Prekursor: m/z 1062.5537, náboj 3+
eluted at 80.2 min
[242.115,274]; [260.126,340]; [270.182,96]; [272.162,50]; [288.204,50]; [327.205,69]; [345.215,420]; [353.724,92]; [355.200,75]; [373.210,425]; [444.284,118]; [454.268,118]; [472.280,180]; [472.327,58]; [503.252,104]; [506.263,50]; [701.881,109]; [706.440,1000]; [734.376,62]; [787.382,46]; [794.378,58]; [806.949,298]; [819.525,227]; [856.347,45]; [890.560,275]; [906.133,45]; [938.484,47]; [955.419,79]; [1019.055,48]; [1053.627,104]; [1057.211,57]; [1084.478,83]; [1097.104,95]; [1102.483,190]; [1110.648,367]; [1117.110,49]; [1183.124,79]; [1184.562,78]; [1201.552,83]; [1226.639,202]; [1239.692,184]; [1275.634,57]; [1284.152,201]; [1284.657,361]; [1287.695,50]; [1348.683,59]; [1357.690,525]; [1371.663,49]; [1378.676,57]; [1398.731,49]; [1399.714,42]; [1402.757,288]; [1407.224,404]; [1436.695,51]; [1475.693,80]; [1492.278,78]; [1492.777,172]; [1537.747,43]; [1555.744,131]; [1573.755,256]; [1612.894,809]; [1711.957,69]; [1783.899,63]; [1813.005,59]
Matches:
- TTGIVFDSGDGVSHTVPIYEGYALPHAIIR - weak
- TTGIVFDSGDGVSHTVPIYEGYALPHAILR - weak
Neutral mass: 3184.639 Da
Labelled peaks under the best match:
242.115 → b3-H2O
260.126 → b3
270.182 → int. GIV
272.162 → int. TGI
288.204 → y2
345.215 → a4
353.724 → y6++
355.200 → b4-H2O
373.210 → b4
444.284 → a5
454.268 → b5-H2O
472.280 → b5
472.327 → y4
503.252 → int. PIYE
701.881 → y12++
706.440 → y6
734.376 → b7
787.382 → b16++
806.949 → y14++
819.525 → y7
890.560 → y8
1019.055 → y18++
1053.627 → y9
1097.104 → y20++
1110.648 → y10
1183.124 → y22++
1226.639 → y23++
1239.692 → y11
1275.634 → y24-NH3++
1284.152 → y24++
1284.657 → y24++ M+1
1348.683 → y25-H2O++
1357.690 → y25++
1402.757 → y12
1407.224 → y26++
1492.278 → y28++
1492.777 → y28++ M+1
1555.744 → b16-H2O
1573.755 → b16
1612.894 → y14
1711.957 → y15
1783.899 → b18
1813.005 → y16

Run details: The sample: organism: Montipora capitata; material: skeletal matrix; treatment: non-bleached. For digestion, trypsin was used. Instrument and fragmentation method: Q Exactive, HCD.